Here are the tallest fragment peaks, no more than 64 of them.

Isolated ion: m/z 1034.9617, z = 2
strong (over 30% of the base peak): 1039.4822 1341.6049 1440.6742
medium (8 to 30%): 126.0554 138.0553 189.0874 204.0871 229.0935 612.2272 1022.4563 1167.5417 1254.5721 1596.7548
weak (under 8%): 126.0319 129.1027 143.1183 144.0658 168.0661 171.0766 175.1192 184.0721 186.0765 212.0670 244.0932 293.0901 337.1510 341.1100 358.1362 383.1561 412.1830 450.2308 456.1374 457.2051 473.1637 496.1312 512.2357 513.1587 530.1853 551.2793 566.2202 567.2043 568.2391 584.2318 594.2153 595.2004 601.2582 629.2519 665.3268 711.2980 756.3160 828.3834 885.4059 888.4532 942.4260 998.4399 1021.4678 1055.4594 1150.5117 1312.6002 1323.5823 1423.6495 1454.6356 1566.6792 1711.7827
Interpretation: NNEDGVVSSQPGGYNTSTSR
Estimated confidence: 0.99
Theoretical neutral mass: 2067.9094 Da; Error: -0.2 ppm; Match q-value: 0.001; Protein match: Synaptosomal-associated protein (A0A913XLQ9); Location: 111-130; Taxon: Exaiptasia diaphana; Measured neutral mass: 2067.909 Da; Stretches of unproven order: S17-S19
Peak identities: y1 = 175.12, y4 = 450.23, y5 = 551.28, y6 = 665.33, y7 = 828.38, y8 = 885.41, y9 = 942.43, y10 = 1039.48, y11 = 1167.54, y12 = 1254.57, y13 = 1341.60, y14 = 1440.67, y16 = 1596.75, y17 = 1711.78, b2 = 229.09, b3 = 358.14, b4 = 473.16, b5 = 530.19, b6 = 629.25, y10-H2O = 1021.47, y10-NH3 = 1022.46, y11-NH3 = 1150.51, y13-H2O = 1323.58, y14-NH3 = 1423.65, b2-NH3 = 212.07, b3-NH3 = 341.11, b4-NH3 = 456.14, b5-NH3 = 513.16, b6-NH3 = 612.23, b7-NH3 = 711.30, a6 = 601.26, int TS-H2O = 171.08, int TS = 189.09, int NE = 244.09

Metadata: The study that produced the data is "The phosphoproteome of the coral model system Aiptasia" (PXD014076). Origin (species): Exaiptasia diaphana. Phosphoproteomics of the sea anemone Aiptasia comparing aposymbiotic (symbiont-free) and symbiotic anemones. The sample: material: whole anemones; extract: TiO2 phosphopeptide enrichment after high pH fractionation. For digestion, trypsin was used. Fragment peaks have been charge-reduced to 1+ wherever their charge could be determined.